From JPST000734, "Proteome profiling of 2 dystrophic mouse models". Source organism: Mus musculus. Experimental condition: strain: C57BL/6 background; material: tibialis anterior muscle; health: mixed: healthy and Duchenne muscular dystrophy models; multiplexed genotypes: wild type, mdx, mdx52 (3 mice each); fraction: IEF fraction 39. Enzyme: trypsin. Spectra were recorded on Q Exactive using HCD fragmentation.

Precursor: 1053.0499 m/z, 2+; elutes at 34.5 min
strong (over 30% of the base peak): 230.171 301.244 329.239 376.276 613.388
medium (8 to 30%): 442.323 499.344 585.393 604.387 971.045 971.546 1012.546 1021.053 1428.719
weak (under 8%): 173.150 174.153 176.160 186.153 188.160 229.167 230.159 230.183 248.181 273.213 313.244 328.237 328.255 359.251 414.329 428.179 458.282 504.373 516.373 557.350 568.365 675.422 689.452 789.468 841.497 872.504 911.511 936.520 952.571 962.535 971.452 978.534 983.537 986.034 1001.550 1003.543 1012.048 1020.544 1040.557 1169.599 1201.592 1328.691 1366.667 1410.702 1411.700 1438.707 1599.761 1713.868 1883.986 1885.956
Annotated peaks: whole tag 230.17, b1+ 329.24, b4+ 613.39, y1+ 376.28, a1+ 301.24, b2+ 442.32, prec-CH4SO++ 1021.05, b3+ 499.34, y2+ 604.39, a4+ 585.39, y10-CH4SO+ 1428.72, y4+ 789.47, y5-CH4SO+ 872.50, y6-CH4SO+ 1001.55, a2+ 414.33, y3+ 675.42, b7+ 911.51, b8+ 1040.56, b9+ 1169.60, internal-PSNE 428.18, y1-NH3+ 359.25
Likeliest peptide: (+229.16)-VLGNPSNEEM(+15.99)NAK(+100.02)K(+229.16)
Certainty: fairly confident
Could also be: none in contention
PTMs: a TMT 6/10/11-plex tag on the N-terminus, oxidation on M10, succinylation on K13 and a TMT 6/10/11-plex tag on K14 | Elemental formula: C83[13C]8H151N21[15N]2O31S | Calculated mass: 2104.0876 Da | Intensity explained: 72% | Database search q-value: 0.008 | Neutral mass: 2104.085 Da | Residues whose order the peaks leave open: P5-N7